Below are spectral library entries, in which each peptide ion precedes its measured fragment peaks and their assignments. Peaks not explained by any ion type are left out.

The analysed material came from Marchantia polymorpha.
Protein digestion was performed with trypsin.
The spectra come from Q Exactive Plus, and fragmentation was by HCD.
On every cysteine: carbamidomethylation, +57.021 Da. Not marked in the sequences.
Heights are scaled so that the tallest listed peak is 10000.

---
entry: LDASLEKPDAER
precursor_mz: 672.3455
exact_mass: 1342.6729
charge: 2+
msms:
- mass: 175.119
  rel_int: 9358
  assignment: "y1"
- mass: 201.123
  rel_int: 1126
  assignment: "a2"
- mass: 229.118
  rel_int: 4505
  assignment: "b2"
- mass: 300.154
  rel_int: 1659
  assignment: "b3"
- mass: 369.175
  rel_int: 2968
  assignment: "b4-H2O"
- mass: 375.198
  rel_int: 3694
  assignment: "y3"
- mass: 387.188
  rel_int: 2007
  assignment: "b4"
- mass: 401.203
  rel_int: 854
  assignment: "internal ASLE"
- mass: 479.247
  rel_int: 968
  assignment: "y8++"
- mass: 522.770
  rel_int: 2876
  assignment: "y9++"
- mass: 558.289
  rel_int: 9279
  assignment: "y10++"
- mass: 587.277
  rel_int: 10000
  assignment: "y5"
- mass: 615.798
  rel_int: 2953
  assignment: "y11++"
- mass: 715.372
  rel_int: 6194
  assignment: "y6"
- mass: 844.413
  rel_int: 7199
  assignment: "y7"
- mass: 957.500
  rel_int: 2871
  assignment: "y8"
- mass: 1044.529
  rel_int: 2495
  assignment: "y9"
- mass: 1115.561
  rel_int: 1127
  assignment: "y10"
Probability correct: 99%

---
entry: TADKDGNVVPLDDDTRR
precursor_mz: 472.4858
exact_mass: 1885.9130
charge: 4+
msms:
- mass: 145.097
  rel_int: 1143
  assignment: "a2"
- mass: 173.092
  rel_int: 614
  assignment: "b2"
- mass: 175.119
  rel_int: 1499
  assignment: "y1"
- mass: 183.149
  rel_int: 1184
  assignment: "internal PL-CO"
- mass: 189.087
  rel_int: 484
  assignment: "internal DT-CO"
- mass: 199.071
  rel_int: 263
  assignment: "internal DT-H2O"
- mass: 211.144
  rel_int: 467
  assignment: "internal PL"
- mass: 216.637
  rel_int: 1139
  assignment: "y3++"
- mass: 217.082
  rel_int: 328
  assignment: "internal DT"
- mass: 244.128
  rel_int: 323
  assignment: "internal DK"
- mass: 274.150
  rel_int: 455
  assignment: "y4++"
- mass: 314.097
  rel_int: 286
  assignment: "internal DDT-H2O"
- mass: 326.170
  rel_int: 353
  assignment: "internal PLD"
- mass: 329.833
  rel_int: 557
  assignment: "y8+++"
- mass: 331.664
  rel_int: 912
  assignment: "y5++"
- mass: 332.109
  rel_int: 435
  assignment: "internal DDT"
- mass: 389.178
  rel_int: 443
  assignment: "y6++"
- mass: 432.268
  rel_int: 435
  assignment: "y3"
- mass: 441.198
  rel_int: 222
  assignment: "internal PLDD"
- mass: 445.719
  rel_int: 721
  assignment: "y7++"
- mass: 485.244
  rel_int: 508
  assignment: "y8-H2O++"
- mass: 485.735
  rel_int: 609
  assignment: "y8-NH3++"
- mass: 494.246
  rel_int: 10000
  assignment: "y8++"
- mass: 543.781
  rel_int: 838
  assignment: "y9++"
- mass: 547.295
  rel_int: 240
  assignment: "y4"
- mass: 556.226
  rel_int: 328
  assignment: "internal PLDDD"
- mass: 678.852
  rel_int: 330
  assignment: "y12++"
- mass: 702.301
  rel_int: 1301
  assignment: "b7"
- mass: 736.358
  rel_int: 450
  assignment: "y13++"
- mass: 784.345
  rel_int: 391
  assignment: "b8-NH3"
- mass: 801.373
  rel_int: 1345
  assignment: "b8"
- mass: 873.401
  rel_int: 236
  assignment: "y7-NH3"
Probability correct: 99%

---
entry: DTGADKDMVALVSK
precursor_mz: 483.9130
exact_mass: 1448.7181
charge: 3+
msms:
- mass: 101.071
  rel_int: 1680
  assignment: "internal GA-CO"
- mass: 104.053
  rel_int: 1875
  assignment: "Imm-M"
- mass: 129.065
  rel_int: 1816
  assignment: "internal GA"
- mass: 129.102
  rel_int: 8315
  assignment: "y1-H2O"
- mass: 130.086
  rel_int: 2952
  assignment: "y1-NH3"
- mass: 143.117
  rel_int: 3044
  assignment: "internal VA-CO"
- mass: 147.112
  rel_int: 5713
  assignment: "y1"
- mass: 157.133
  rel_int: 1766
  assignment: "internal AL-CO"
- mass: 171.112
  rel_int: 1048
  assignment: "internal VA"
- mass: 185.128
  rel_int: 1945
  assignment: "internal AL"
- mass: 185.164
  rel_int: 4333
  assignment: "internal LV-CO"
- mass: 189.086
  rel_int: 10000
  assignment: "a2"
- mass: 199.071
  rel_int: 1483
  assignment: "b2-H2O"
- mass: 213.159
  rel_int: 1758
  assignment: "internal LV"
- mass: 215.139
  rel_int: 1216
  assignment: "y4-NH3++"
- mass: 216.134
  rel_int: 2124
  assignment: "y2-H2O"
- mass: 217.081
  rel_int: 4197
  assignment: "b2"
- mass: 234.144
  rel_int: 7847
  assignment: "y2"
- mass: 244.128
  rel_int: 1368
  assignment: "internal DK"
- mass: 256.092
  rel_int: 1346
  assignment: "b3-H2O"
- mass: 284.196
  rel_int: 1106
  assignment: "internal VAL"
- mass: 333.212
  rel_int: 5029
  assignment: "y3"
- mass: 446.293
  rel_int: 2155
  assignment: "y4"
- mass: 517.336
  rel_int: 5977
  assignment: "y5"
- mass: 553.294
  rel_int: 1578
  assignment: "y10++"
- mass: 616.402
  rel_int: 1688
  assignment: "y6"
- mass: 617.324
  rel_int: 5977
  assignment: "y12++"
- mass: 703.287
  rel_int: 2056
  assignment: "b7"
- mass: 747.448
  rel_int: 964
  assignment: "y7"
- mass: 834.320
  rel_int: 1077
  assignment: "b8"
- mass: 862.459
  rel_int: 2162
  assignment: "y8"
Probability correct: 99%

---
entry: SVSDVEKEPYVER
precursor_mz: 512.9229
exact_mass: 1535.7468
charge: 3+
msms:
- mass: 102.055
  rel_int: 357
  assignment: "Imm-E"
- mass: 136.075
  rel_int: 968
  assignment: "Imm-Y"
- mass: 159.112
  rel_int: 10000
  assignment: "a2"
- mass: 175.118
  rel_int: 1351
  assignment: "y1"
- mass: 187.107
  rel_int: 2162
  assignment: "b2"
- mass: 201.123
  rel_int: 343
  assignment: "internal VE-CO"
- mass: 203.065
  rel_int: 647
  assignment: "internal SD"
- mass: 229.117
  rel_int: 428
  assignment: "internal VE"
- mass: 240.133
  rel_int: 1020
  assignment: "internal EK-H2O"
- mass: 258.145
  rel_int: 303
  assignment: "internal EK"
- mass: 274.139
  rel_int: 300
  assignment: "b3"
- mass: 286.150
  rel_int: 251
  assignment: "y2-H2O"
- mass: 302.133
  rel_int: 856
  assignment: "internal VSD"
- mass: 304.161
  rel_int: 224
  assignment: "y2"
- mass: 332.174
  rel_int: 504
  assignment: "y5++"
- mass: 403.229
  rel_int: 450
  assignment: "y3"
- mass: 431.175
  rel_int: 471
  assignment: "internal SDVE"
- mass: 460.746
  rel_int: 456
  assignment: "y7++"
- mass: 516.256
  rel_int: 278
  assignment: "y8-H2O++"
- mass: 525.262
  rel_int: 268
  assignment: "y8++"
- mass: 566.292
  rel_int: 628
  assignment: "y4"
- mass: 574.801
  rel_int: 587
  assignment: "y9++"
- mass: 632.312
  rel_int: 369
  assignment: "y10++"
- mass: 663.344
  rel_int: 3884
  assignment: "y5"
- mass: 666.823
  rel_int: 368
  assignment: "y11-H2O++"
- mass: 675.828
  rel_int: 2869
  assignment: "y11++"
- mass: 774.373
  rel_int: 230
  assignment: "y6-H2O"
- mass: 792.386
  rel_int: 1747
  assignment: "y6"
- mass: 920.480
  rel_int: 988
  assignment: "y7"
- mass: 1049.521
  rel_int: 871
  assignment: "y8"
Probability correct: 99%

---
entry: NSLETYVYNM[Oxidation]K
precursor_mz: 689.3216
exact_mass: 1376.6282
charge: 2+
msms:
- mass: 129.102
  rel_int: 4747
  assignment: "y1-H2O"
- mass: 130.087
  rel_int: 1888
  assignment: "y1-NH3"
- mass: 136.076
  rel_int: 8391
  assignment: "Imm-Y"
- mass: 147.112
  rel_int: 5257
  assignment: "y1"
- mass: 173.128
  rel_int: 3797
  assignment: "internal SL-CO"
- mass: 174.087
  rel_int: 5078
  assignment: "a2"
- mass: 201.123
  rel_int: 3905
  assignment: "internal SL"
- mass: 202.081
  rel_int: 10000
  assignment: "b2"
- mass: 215.139
  rel_int: 1614
  assignment: "internal LE-CO"
- mass: 243.133
  rel_int: 2535
  assignment: "internal LE"
- mass: 265.119
  rel_int: 1860
  assignment: "internal TY"
- mass: 294.147
  rel_int: 2755
  assignment: "y2"
- mass: 297.154
  rel_int: 4293
  assignment: "b3-H2O"
- mass: 298.140
  rel_int: 2449
  assignment: "b3-NH3"
- mass: 315.166
  rel_int: 8448
  assignment: "b3"
- mass: 391.164
  rel_int: 1672
  assignment: "y3-NH3"
- mass: 408.190
  rel_int: 5302
  assignment: "y3"
- mass: 426.201
  rel_int: 1438
  assignment: "b4-H2O"
- mass: 427.182
  rel_int: 1640
  assignment: "b4-NH3"
- mass: 444.210
  rel_int: 2449
  assignment: "b4"
- mass: 507.251
  rel_int: 1875
  assignment: "y4-CH4SO"
- mass: 571.252
  rel_int: 9992
  assignment: "y4"
- mass: 670.320
  rel_int: 5253
  assignment: "y5"
- mass: 833.381
  rel_int: 5560
  assignment: "y6"
- mass: 934.433
  rel_int: 8047
  assignment: "y7"
- mass: 1063.483
  rel_int: 6842
  assignment: "y8"
Probability correct: 99%